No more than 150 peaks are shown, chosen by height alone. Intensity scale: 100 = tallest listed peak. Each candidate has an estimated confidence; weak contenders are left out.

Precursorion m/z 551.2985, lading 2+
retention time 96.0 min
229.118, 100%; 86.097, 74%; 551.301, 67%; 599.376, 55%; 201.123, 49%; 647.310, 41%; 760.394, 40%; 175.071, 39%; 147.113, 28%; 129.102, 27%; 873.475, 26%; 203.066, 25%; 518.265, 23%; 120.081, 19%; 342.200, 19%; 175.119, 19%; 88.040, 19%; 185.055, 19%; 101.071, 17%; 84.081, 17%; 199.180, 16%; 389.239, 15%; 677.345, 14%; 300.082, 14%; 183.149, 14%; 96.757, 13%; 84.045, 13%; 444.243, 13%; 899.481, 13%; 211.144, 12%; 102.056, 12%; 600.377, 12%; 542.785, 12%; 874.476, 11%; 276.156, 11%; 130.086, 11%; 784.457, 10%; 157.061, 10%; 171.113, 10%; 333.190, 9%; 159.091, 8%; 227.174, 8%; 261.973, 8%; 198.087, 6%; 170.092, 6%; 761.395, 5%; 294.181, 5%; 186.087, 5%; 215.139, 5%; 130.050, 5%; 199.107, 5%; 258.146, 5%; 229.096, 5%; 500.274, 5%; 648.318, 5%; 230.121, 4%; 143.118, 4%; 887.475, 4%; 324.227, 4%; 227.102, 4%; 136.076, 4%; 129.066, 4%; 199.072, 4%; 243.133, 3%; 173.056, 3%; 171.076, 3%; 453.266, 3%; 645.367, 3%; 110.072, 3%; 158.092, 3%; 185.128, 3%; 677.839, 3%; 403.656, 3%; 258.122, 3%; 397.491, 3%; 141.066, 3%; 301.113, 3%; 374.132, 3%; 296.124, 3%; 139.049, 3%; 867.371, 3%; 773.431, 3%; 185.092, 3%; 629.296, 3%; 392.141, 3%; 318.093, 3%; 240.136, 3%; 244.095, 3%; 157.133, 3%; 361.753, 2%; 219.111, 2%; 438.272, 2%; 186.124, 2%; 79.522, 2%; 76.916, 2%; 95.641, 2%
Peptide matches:
1) VEILETNQR (99%)
Modifications: none
Error: -0.1 ppm
Intensity explained: 46%
Cleavages seen: 5 of 8
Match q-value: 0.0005
Source protein: Peptidyl-prolyl cis-trans isomerase (TRIADDRAFT_54469, B3RS45)
Position in protein: 149-157
Residues the ladder does not order: V1-E2, T6-Q8
Ion assignments:
- 175.119: y1
- 518.265: y4
- 647.310: y5
- 760.394: y6
- 873.475: y7
- 229.118: b2
- 342.200: b3
- 158.092: y1-NH3
- 629.296: y5-H2O
- 201.123: a2
- 542.785: prec-NH3(2+)
- 551.301: prec(2+)
- 84.045: imm(E-H2O)
- 86.097: imm(L/I)
- 101.071: imm(Q)
- 102.056: imm(E)
- 230.121: b2 M+1
- 648.318: y5 M+1
- 761.395: y6 M+1
- 874.476: y7 M+1
Another precursor seems to contribute: DSDGQPLLEK/2 at m/z 551.27, with y1 147.113, b2 203.066, y2 276.156, b3 318.093, y3 389.239, y5 599.376, y7 784.457, y8 899.481

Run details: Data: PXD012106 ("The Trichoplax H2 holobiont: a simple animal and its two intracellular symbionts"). Sample origin: Trichoplax sp. H2. The sample: material: whole animals. Proteins were cut into peptides with trypsin. Peptides were fragmented with HCD and the spectra were recorded on Q Exactive.